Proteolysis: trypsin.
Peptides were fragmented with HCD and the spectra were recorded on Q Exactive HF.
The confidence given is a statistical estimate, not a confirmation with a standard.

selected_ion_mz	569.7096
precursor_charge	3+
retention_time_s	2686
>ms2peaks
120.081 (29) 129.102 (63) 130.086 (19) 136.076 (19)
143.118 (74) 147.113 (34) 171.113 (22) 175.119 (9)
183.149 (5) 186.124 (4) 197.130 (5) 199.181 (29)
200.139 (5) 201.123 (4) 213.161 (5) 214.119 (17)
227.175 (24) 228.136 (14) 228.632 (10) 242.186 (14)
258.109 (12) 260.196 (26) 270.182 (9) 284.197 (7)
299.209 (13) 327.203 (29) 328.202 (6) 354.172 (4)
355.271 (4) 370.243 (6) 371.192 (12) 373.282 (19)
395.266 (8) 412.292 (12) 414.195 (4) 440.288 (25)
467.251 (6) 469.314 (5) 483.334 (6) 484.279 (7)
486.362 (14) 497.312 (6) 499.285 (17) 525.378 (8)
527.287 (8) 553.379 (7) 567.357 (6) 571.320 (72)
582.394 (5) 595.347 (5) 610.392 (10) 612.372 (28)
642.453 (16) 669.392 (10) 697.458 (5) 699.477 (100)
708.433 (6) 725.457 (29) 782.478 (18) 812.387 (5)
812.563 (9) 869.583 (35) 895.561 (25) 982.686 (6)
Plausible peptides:
* LKQEILLGIGGVLLLK [high]
Formula: C81H147N19O20
Precursor mass error: -0.0 ppm
Backbone bonds with an ion: 13 of 15
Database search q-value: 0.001
Precursor neutral mass: 1706.107 Da
Stretches of unproven order: L1-K2, G11-V12
Assignments: y1 147.113, y2 260.196, y3 373.282, y4 486.362, y6 642.453, y7 699.477, y8 812.563, y9 869.583, b2 242.186, b3 370.243, b4 499.285, b5 612.372, b6 725.457, b8 895.561, y1-18 129.102, y1-17 130.086, y3-18 355.271, b5-17 595.347, b6-17 708.433, a6 697.458, GGV internal 214.119, GIG internal 228.136, GVL internal 270.182, LLG internal 284.197, IGGV internal 327.203, QEI internal 371.192, QEIL internal 484.279